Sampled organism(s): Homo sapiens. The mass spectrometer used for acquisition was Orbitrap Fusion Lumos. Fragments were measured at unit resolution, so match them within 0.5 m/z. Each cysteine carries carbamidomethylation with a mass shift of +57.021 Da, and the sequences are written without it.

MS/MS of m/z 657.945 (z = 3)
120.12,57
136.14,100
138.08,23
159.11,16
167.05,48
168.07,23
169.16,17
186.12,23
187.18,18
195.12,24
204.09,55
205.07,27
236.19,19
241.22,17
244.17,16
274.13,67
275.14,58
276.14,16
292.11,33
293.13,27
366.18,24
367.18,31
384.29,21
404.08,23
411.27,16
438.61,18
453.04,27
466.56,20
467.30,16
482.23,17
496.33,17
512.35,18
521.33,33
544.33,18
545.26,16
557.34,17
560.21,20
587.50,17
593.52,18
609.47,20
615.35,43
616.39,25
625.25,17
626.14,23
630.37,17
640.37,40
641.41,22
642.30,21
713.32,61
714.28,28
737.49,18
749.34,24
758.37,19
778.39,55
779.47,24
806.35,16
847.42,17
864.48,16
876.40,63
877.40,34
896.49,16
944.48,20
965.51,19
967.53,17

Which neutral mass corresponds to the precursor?
1970.813 Da. Working: subtract the proton mass 1.00728 from the m/z, then multiply by 3.

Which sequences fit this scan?
AGFQTEDFSLYACAS[+79.9663]PK
Posterior probability: 0.99

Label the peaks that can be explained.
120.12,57 F immonium
136.14,100 Y immonium
138.08,23 unknown
159.11,16 unknown
167.05,48 unknown
168.07,23 unknown
169.16,17 unknown
186.12,23 unknown
187.18,18 unknown
195.12,24 unknown
204.09,55 unknown
205.07,27 unknown
236.19,19 unknown
241.22,17 unknown
244.17,16 y2
274.13,67 unknown
275.14,58 unknown
276.14,16 unknown
292.11,33 unknown
293.13,27 unknown
366.18,24 unknown
367.18,31 unknown
384.29,21 y4-H3PO4
404.08,23 b4
411.27,16 y3
438.61,18 unknown
453.04,27 unknown
466.56,20 unknown
467.30,16 unknown
482.23,17 y4
496.33,17 unknown
512.35,18 unknown
521.33,33 unknown
544.33,18 y5-H3PO4
545.26,16 unknown
557.34,17 unknown
560.21,20 unknown
587.50,17 unknown
593.52,18 unknown
609.47,20 unknown
615.35,43 y6-H3PO4
616.39,25 unknown
625.25,17 unknown
626.14,23 unknown
630.37,17 b11++
640.37,40 unknown
641.41,22 unknown
642.30,21 unknown
713.32,61 y6
714.28,28 y6 iso1
737.49,18 unknown
749.34,24 b7
758.37,19 unknown
778.39,55 y7-H3PO4
779.47,24 y7-H3PO4 iso1
806.35,16 unknown
847.42,17 unknown
864.48,16 b16-H3PO4++
876.40,63 y7
877.40,34 y7 iso1
896.49,16 b8
944.48,20 unknown
965.51,19 unknown
967.53,17 unknown

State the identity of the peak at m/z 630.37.
m/z 630.37 = b11++; the first 11 residues (AGFQTEDFSLY), charge 2+.